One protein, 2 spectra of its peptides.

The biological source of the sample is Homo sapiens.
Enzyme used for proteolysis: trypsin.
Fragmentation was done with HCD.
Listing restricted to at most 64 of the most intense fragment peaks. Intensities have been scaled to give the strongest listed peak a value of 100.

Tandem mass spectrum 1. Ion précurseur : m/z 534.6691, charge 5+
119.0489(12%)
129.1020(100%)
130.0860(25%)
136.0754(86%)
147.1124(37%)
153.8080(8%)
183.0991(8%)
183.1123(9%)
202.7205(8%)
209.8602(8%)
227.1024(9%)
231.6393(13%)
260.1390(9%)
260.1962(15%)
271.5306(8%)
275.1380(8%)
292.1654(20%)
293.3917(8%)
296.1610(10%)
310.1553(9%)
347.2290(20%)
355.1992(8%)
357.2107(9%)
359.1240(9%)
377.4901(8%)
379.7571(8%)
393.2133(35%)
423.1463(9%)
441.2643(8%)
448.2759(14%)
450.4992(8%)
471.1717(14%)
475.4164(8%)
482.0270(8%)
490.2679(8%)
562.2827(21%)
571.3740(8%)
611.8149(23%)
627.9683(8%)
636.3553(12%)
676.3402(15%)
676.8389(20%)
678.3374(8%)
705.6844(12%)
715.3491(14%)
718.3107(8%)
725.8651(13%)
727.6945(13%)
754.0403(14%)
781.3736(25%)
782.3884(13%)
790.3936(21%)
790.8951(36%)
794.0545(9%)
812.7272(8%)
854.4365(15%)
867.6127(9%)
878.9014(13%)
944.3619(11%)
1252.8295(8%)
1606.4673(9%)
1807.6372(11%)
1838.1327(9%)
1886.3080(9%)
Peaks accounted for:
* 129.10 = y1-H2O
* 130.09 = y1-NH3
* 136.08 = Y immonium
* 147.11 = y1
* 227.10 = int PE
* 260.20 = y2
* 275.14 = b2-NH3
* 292.17 = b2
* 310.16 = b5 2+
* 347.23 = y3
* 357.21 = int VKE
* 393.21 = b3
* 448.28 = y4
* 471.17 = int PEED
* 490.27 = b4
* 562.28 = y10 2+
* 611.81 = y11 2+
* 636.36 = y6
* 676.34 = y12 2+
* 676.84 = y12 2+ M+1
* 715.35 = b12-H2O 2+
* 725.87 = y13 2+
* 790.39 = y14 2+
* 790.90 = y14 2+ M+1
* 854.44 = y15 2+
Suggested sequence: YKTPEEDVKEVEVDRSETSTSLK (99%)

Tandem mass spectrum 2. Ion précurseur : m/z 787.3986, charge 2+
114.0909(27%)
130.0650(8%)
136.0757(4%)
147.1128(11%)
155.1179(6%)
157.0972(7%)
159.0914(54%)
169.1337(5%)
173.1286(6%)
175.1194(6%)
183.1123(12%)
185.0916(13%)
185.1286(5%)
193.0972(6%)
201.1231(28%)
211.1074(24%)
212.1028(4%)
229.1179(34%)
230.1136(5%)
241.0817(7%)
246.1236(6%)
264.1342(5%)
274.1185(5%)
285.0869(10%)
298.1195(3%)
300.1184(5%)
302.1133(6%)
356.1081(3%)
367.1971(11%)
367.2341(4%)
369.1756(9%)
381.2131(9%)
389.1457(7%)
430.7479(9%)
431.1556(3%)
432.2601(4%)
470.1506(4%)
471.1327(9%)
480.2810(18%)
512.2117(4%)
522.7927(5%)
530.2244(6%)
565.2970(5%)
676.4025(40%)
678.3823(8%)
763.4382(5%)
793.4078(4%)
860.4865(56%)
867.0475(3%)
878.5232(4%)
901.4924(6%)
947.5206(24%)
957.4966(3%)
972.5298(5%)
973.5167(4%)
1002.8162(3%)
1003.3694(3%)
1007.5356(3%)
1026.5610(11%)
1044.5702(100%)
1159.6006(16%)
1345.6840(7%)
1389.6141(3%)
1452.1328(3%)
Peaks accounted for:
* 114.09 = a1
* 136.08 = Y immonium
* 147.11 = y1
* 157.10 = int PS-CO
* 159.09 = W immonium
* 185.09 = int PS
* 201.12 = a2
* 211.11 = b2-H2O
* 229.12 = b2
* 246.12 = int SW-CO
* 274.12 = int SW
* 300.12 = int DPS
* 302.11 = int WD
* 367.20 = y3
* 367.23 = int PVLG
* 369.18 = int PSPS
* 381.21 = int PSPV
* 389.15 = int SWD
* 430.75 = y8 2+
* 480.28 = y4
* 512.21 = b4-H2O
* 522.79 = y10 2+
* 530.22 = b4
* 565.30 = int PSPSPV
* 676.40 = y6
* 763.44 = y7
* 860.49 = y8
* 947.52 = y9
* 1026.56 = y10-H2O
* 1044.57 = y10
* 1159.60 = y11
* 1345.68 = y12
Suggested sequence: [Acetyl]-VSWDPSPSPVLGYK (99%)

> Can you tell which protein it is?
Collagen alpha-1(XII) chain (COL12A1, Q99715).